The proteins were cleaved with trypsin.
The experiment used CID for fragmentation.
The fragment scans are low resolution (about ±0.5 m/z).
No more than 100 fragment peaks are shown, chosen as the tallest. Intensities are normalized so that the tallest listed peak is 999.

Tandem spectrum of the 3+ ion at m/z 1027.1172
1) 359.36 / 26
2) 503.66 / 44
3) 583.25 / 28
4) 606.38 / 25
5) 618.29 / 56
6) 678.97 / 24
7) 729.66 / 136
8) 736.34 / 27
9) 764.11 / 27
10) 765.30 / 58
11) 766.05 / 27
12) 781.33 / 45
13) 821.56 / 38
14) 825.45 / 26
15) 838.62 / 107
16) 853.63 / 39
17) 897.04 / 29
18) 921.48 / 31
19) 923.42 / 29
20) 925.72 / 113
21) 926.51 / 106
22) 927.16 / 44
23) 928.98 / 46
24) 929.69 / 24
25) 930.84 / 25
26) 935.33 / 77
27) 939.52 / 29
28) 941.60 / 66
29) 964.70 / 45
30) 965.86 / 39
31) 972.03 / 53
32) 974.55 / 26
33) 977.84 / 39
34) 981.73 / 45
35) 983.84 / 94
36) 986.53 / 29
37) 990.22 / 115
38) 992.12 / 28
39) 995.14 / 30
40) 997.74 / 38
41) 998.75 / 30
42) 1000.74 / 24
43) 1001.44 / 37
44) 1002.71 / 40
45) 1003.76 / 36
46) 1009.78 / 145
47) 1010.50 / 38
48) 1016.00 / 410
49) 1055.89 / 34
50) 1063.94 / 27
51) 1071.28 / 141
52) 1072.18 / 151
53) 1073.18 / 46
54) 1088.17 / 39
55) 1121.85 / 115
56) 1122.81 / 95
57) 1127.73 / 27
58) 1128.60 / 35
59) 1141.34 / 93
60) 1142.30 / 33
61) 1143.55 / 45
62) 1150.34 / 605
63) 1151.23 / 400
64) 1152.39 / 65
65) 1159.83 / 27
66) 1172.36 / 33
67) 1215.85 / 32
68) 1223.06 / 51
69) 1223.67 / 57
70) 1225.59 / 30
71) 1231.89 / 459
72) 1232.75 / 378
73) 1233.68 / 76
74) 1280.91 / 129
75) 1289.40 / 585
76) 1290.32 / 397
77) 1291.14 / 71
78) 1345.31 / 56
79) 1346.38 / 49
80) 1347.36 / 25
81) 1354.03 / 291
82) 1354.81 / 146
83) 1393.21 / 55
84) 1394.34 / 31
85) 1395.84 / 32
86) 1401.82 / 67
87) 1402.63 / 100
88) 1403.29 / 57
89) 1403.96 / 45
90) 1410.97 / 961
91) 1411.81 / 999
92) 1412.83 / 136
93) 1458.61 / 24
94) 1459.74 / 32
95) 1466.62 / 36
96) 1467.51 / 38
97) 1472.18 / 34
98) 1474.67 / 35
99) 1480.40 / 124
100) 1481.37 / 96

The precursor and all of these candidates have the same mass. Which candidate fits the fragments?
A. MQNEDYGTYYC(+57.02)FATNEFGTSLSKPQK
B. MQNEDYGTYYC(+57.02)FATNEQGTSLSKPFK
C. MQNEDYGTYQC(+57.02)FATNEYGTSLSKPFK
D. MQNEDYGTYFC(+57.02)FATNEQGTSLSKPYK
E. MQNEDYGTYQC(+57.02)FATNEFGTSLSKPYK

Choice C (MQNEDYGTYQC(+57.02)FATNEYGTSLSKPFK).

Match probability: 99%
Annotated peaks:
y5	606.38
b5	618.29
y13²⁺	736.34
b6	781.33
y16²⁺	925.72
y25³⁺	983.84
y18²⁺	1071.28
y19²⁺	1121.85
y10	1127.73
y20-H2O²⁺ or y20-NH3²⁺	1141.34
y20²⁺	1150.34
y21²⁺	1231.89
b22²⁺ or y22-NH3²⁺	1280.91
y22²⁺	1289.40
y23²⁺	1354.03
y24²⁺	1410.97
y25²⁺	1474.67